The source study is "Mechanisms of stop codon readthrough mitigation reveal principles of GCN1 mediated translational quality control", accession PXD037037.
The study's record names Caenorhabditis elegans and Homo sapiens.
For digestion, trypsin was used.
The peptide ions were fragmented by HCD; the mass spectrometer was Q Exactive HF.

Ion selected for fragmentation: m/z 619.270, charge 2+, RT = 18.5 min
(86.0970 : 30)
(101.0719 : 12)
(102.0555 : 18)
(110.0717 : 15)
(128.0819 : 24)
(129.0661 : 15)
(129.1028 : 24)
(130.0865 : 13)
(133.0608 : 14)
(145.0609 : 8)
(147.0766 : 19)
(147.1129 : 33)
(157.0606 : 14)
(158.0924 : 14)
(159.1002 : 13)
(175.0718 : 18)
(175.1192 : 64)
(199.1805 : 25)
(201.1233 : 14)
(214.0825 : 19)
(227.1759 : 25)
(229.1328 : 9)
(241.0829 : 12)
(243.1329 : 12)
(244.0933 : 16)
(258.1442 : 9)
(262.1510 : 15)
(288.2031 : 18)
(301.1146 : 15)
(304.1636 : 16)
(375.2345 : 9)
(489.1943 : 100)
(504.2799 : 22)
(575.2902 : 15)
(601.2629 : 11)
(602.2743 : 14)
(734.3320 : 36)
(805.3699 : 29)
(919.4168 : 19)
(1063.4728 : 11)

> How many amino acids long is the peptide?
Residues: 12.

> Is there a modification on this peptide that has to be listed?
No, none.

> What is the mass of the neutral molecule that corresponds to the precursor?
Neutral mass: 1236.525 Da; formula: (m/z − 1.00728) × 2.

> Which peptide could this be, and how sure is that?
SSGSNADDEISR
Probability correct: 99%
Lower-ranked matches: none found

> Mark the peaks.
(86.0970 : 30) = imm L/I
(101.0719 : 12) = unassigned
(102.0555 : 18) = imm E
(110.0717 : 15) = unassigned
(128.0819 : 24) = unassigned
(129.0661 : 15) = unassigned
(129.1028 : 24) = unassigned
(130.0865 : 13) = unassigned
(133.0608 : 14) = unassigned
(145.0609 : 8) = int. SG
(147.0766 : 19) = a2
(147.1129 : 33) = unassigned
(157.0606 : 14) = b2-18
(158.0924 : 14) = y1-17
(159.1002 : 13) = unassigned
(175.0718 : 18) = b2
(175.1192 : 64) = y1
(199.1805 : 25) = unassigned
(201.1233 : 14) = int. IS
(214.0825 : 19) = b3-18
(227.1759 : 25) = unassigned
(229.1328 : 9) = unassigned
(241.0829 : 12) = unassigned
(243.1329 : 12) = int. EI
(244.0933 : 16) = unassigned
(258.1442 : 9) = unassigned
(262.1510 : 15) = y2
(288.2031 : 18) = unassigned
(301.1146 : 15) = b4-18
(304.1636 : 16) = unassigned
(375.2345 : 9) = y3
(489.1943 : 100) = unassigned
(504.2799 : 22) = y4
(575.2902 : 15) = unassigned
(601.2629 : 11) = unassigned
(602.2743 : 14) = y5-17
(734.3320 : 36) = y6
(805.3699 : 29) = y7
(919.4168 : 19) = y8
(1063.4728 : 11) = y10

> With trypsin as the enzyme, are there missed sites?
Zero.